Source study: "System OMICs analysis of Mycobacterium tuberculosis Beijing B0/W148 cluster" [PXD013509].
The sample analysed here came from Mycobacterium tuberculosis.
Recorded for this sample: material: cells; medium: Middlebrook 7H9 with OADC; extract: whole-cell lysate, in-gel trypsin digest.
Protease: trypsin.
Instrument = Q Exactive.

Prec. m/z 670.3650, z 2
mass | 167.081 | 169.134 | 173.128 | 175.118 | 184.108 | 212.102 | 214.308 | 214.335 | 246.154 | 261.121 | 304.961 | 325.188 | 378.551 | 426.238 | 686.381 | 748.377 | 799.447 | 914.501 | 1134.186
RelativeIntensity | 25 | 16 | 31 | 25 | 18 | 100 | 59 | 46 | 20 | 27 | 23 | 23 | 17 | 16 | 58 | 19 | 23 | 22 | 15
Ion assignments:
686.38	y7
914.50	y9 +DL
212.10	b2 +PN
325.19	b3 +L
426.24	b4 +T
184.11	a2
Matches:
1. PNLTDLPGQAVSK | 0.90
Mods: none
Molecular formula: C58H98N16O20
Precursor error: +0.8 ppm
Species: Mycobacterium tuberculosis
Residues whose order the peaks leave open: P1-N2, D5-L6, P7-K13